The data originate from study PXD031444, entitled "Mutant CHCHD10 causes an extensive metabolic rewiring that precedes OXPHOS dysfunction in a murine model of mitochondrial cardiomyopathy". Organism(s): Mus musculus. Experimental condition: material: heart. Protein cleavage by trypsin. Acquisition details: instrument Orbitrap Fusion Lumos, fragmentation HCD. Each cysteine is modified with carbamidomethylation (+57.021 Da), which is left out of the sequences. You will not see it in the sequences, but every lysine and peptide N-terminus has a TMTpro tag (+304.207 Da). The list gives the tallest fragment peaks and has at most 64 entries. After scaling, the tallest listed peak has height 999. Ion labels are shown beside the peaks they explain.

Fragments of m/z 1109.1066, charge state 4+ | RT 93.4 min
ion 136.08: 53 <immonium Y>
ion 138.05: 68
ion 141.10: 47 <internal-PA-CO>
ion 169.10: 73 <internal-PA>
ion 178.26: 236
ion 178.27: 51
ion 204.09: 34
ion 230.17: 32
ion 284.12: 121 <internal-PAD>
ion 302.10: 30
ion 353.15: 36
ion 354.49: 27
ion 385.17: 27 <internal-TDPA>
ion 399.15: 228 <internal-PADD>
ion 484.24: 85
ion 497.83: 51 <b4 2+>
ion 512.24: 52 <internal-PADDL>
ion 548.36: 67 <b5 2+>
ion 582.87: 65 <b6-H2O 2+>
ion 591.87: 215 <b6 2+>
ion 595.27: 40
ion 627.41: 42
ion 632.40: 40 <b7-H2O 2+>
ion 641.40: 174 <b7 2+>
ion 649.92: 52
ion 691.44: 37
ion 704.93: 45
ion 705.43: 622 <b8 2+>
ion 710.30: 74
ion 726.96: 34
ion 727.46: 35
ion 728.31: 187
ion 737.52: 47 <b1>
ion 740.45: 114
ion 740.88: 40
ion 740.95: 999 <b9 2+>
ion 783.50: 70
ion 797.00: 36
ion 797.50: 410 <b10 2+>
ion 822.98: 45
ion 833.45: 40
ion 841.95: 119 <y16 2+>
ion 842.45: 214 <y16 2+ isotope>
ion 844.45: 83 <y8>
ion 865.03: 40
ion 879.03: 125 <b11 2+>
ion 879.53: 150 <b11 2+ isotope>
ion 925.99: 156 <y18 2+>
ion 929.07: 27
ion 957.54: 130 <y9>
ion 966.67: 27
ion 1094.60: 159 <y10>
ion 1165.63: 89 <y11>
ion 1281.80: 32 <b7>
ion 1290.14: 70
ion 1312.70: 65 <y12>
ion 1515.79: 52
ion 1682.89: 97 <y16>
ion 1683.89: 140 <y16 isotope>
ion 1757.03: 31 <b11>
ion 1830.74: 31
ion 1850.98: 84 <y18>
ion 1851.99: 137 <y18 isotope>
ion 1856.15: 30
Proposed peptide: KGSITSVQAIYVPADDLTDPAPATTFAHLD[Dehydrated]ATTVLSR [15%] / KGSITSVQAIYVPADDLTDPAPATTFAHLDAT[Dehydrated]TVLSR [10%] / KGSITSVQAIYVPADDLTDPAPATTFAHLDATT[Dehydrated]VLSR [10%] / KGSITSVQAIYVPADDLTDPAPATTFAHLDATTVLS[Dehydrated]R [5%]
Observed mass: 4432.397 Da